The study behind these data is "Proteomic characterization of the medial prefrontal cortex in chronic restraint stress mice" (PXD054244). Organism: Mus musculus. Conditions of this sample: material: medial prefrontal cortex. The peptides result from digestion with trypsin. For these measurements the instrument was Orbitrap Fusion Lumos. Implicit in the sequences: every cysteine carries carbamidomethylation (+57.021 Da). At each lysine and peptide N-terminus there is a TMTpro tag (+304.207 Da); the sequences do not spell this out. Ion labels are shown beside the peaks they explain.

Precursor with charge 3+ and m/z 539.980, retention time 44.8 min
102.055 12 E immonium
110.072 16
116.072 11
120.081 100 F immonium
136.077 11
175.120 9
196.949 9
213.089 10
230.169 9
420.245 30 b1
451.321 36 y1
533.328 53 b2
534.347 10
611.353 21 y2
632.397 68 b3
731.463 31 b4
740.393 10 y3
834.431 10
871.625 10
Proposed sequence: DLVVFECK
Match probability: 99%
Modifications: only the fixed ones
Formula: C61[13C]14H122N12[15N]4O20S
Calculated mass: 1616.9093 Da
Explained intensity: 77%
Bonds covered: 7 of 7
From protein: RAS guanyl-releasing protein 1 (Rasgrp1, Q9Z1S3)